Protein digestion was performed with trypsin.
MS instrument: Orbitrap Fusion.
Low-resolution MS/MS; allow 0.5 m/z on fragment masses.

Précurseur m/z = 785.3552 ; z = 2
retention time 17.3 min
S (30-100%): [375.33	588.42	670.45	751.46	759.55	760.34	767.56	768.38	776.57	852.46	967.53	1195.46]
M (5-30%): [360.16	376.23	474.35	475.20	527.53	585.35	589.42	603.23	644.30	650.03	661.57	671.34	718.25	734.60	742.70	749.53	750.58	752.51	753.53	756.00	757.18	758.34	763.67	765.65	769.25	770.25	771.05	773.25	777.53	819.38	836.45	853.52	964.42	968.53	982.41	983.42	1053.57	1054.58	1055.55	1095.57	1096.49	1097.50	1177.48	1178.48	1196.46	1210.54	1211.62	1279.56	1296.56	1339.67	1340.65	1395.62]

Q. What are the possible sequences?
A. TEEDQDTYNVTVR 0.99

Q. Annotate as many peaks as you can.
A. 375.33: y3, 474.35: y4, 588.42: y5, 751.46: y6, 852.46: y7, 967.53: y8, 1095.57: y9, 1210.54: y10, 1339.67: y11, 670.45: y11^2, 360.16: b3, 475.20: b4, 603.23: b5, 718.25: b6, 819.38: b7, 982.41: b8, 1195.46: b10, 1296.56: b11, 1395.62: b12, 585.35: b5-H2O, 964.42: b8-H2O, 1177.48: b10-H2O, 1178.48: b10-NH3, 1279.56: b11-NH3, 776.57: parent-H2O^2, 376.23: y3 M+1, 589.42: y5 M+1, 752.51: y6 M+1, 853.52: y7 M+1, 968.53: y8 M+1, 983.42: b8 M+1, 1196.46: b10 M+1, 1211.62: y10 M+1, 1340.65: y11 M+1

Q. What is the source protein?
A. Superkiller complex protein 3 (SKIC3, A0A9L0TKF0), residues 1012 to 1024.

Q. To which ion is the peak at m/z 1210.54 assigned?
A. The annotation at m/z 1210.54 is y10, which stands for the last 10 residues (DQDTYNVTVR), charge 1+.

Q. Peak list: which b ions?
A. b3, b4, b5, b6, b7, b8, b10, b11 and b12.